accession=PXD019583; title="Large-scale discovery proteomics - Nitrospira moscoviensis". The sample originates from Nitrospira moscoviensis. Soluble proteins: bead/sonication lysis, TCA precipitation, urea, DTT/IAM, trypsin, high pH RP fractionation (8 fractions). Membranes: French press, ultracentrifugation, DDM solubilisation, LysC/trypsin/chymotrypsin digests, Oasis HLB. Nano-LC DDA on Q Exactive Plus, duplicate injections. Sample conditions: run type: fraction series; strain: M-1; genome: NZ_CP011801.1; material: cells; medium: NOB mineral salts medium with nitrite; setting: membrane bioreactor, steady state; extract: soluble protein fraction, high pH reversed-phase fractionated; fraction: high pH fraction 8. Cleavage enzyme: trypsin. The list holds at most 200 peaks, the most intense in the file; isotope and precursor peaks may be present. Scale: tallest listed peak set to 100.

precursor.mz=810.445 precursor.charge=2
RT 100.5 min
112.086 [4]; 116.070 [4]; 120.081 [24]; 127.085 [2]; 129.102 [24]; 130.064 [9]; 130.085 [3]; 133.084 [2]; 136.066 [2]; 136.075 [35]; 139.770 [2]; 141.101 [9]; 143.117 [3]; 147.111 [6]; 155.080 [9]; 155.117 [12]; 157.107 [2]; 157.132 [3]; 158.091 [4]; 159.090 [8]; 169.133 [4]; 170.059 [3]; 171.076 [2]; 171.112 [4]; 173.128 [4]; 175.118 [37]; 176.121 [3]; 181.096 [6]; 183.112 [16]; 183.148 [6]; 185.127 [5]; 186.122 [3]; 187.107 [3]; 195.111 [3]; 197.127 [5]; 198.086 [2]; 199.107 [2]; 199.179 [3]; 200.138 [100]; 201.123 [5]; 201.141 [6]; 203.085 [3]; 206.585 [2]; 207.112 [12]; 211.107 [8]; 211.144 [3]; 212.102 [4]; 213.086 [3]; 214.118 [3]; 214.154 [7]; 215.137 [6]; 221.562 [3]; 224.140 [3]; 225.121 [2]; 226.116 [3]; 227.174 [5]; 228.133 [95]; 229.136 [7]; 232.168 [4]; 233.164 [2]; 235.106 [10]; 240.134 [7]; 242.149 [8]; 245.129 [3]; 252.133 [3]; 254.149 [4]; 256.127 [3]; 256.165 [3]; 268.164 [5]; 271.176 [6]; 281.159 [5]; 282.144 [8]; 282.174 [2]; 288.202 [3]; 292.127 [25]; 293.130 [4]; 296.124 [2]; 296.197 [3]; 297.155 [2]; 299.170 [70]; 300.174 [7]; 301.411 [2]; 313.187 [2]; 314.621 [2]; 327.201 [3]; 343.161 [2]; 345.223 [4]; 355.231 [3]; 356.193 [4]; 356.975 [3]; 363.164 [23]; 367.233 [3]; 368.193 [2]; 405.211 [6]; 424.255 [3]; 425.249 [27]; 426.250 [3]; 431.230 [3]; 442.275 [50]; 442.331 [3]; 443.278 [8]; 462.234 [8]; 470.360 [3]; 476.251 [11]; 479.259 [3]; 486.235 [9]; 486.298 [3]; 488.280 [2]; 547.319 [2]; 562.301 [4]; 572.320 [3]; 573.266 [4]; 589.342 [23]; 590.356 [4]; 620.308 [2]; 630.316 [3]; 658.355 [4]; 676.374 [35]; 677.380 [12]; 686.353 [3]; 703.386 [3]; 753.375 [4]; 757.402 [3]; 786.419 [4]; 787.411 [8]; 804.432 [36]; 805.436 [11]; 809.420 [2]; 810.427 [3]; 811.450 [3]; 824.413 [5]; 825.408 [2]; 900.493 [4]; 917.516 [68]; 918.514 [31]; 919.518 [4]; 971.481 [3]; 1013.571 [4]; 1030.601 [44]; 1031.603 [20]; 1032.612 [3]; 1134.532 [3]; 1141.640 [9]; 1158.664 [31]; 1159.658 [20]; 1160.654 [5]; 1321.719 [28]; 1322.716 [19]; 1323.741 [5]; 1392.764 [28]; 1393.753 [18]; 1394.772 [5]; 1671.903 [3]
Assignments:
y1 +R	175.12
y2 +L	288.20
y3 +G	345.22
y4 +P	442.28
y5 +F	589.34
y6 +S	676.37
y7 +Q	804.43
y8 +L	917.52
y9 +I	1030.60
y10 +Q	1158.66
y11 +Y	1321.72
y12 +A	1392.76
b2 +NI	228.13
b3 +A	299.17
b4 +Y	462.23
y1-18	157.11
y1-17	158.09
y4-17	425.25
y5-17	572.32
y7-18	786.42
y7-17	787.41
y8-17	900.49
y9-17	1013.57
y10-17	1141.64
b2-17	211.11
b3-18	281.16
b3-17	282.14
b5-17	573.27
b6-17	686.35
a2	200.14
a3	271.18
internal PG-28	127.09
internal GL-28	143.12
internal PG	155.08
internal IA-28	157.13
internal GL	171.11
internal IA	185.13
internal IL-28	199.18
internal AY-28	207.11
internal QI-28	214.15
internal IL	227.17
internal AY	235.11
internal QI	242.15
internal FP	245.13
internal PGL	268.16
internal YQ	292.13
internal QIL	355.23
internal AYQ	363.16
internal YQI	405.21
internal IAYQ	476.25
Imm-R-17	112.09
Imm-F	120.08
Imm-Y	136.08
y1 isotope	176.12
a2 isotope	201.14
b2 isotope	229.14
internal YQ isotope	293.13
b3 isotope	300.17
y4-17 isotope	426.25
y4 isotope	443.28
y6 isotope	677.38
y7 isotope	805.44
y8 isotope	918.51
y8 2nd isotope	919.52
y9 isotope	1031.60
y9 2nd isotope	1032.61
y10 isotope	1159.66
y10 2nd isotope	1160.65
y11 isotope	1322.72
Peptide: NIAYQILQSFPGLR, 0.99
Calculated monoisotopic mass: 1618.8831 Da
Bonds covered: 12 of 13
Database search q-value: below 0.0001
Protein: Oxidoreductase domain protein (NITMOv2_3407, A0A0K2GG17)
Location: 31-44
Taxon: Nitrospira moscoviensis
Order taken from the database: N1-I2